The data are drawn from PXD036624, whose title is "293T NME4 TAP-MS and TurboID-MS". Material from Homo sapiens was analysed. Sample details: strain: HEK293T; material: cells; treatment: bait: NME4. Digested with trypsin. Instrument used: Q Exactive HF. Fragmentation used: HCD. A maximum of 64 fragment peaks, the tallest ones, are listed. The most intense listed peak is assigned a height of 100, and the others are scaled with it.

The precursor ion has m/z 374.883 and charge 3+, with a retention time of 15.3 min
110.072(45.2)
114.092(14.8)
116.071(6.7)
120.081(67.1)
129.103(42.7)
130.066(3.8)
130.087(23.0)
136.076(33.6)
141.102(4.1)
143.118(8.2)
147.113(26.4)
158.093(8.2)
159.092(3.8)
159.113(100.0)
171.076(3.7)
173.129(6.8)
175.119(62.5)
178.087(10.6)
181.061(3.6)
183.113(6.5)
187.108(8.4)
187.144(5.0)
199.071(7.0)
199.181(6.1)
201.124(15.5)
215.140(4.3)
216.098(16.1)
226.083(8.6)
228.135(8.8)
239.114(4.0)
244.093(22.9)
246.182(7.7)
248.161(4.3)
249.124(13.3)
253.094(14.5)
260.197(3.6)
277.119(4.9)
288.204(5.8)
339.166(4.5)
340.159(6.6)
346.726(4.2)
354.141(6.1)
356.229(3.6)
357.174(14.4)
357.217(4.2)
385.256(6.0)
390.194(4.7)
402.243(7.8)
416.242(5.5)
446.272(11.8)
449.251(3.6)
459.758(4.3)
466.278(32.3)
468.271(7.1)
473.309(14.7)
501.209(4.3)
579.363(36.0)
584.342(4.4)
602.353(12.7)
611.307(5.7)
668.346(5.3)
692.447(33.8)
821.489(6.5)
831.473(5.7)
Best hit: SVNELIYKR selected as M+1
Confidence: probable
Not ruled out: (+42.01)-M(+15.99)QLLPPPIR - unlikely
PTMs: none
Calculated mass: 1120.6241 Da
Matched intensity: 41%
Bond coverage: 6 of 8
Observed mass: 1121.627 Da (M+1 peak)
Peak assignments, taking the likeliest candidate: 175.119 is y1; 466.278 is y3; 579.363 is y4; 692.447 is y5; 346.726 is y5 2+; 821.489 is y6; 468.271 is y7 2+; 187.108 is b2; 158.093 is y1-NH3; 449.251 is y3-NH3; 402.243 is y6-H2O 2+; 459.758 is y7-NH3 2+; 159.113 is a2; 339.166 is int NEL-H2O; 357.174 is int NEL; 136.076 is imm Y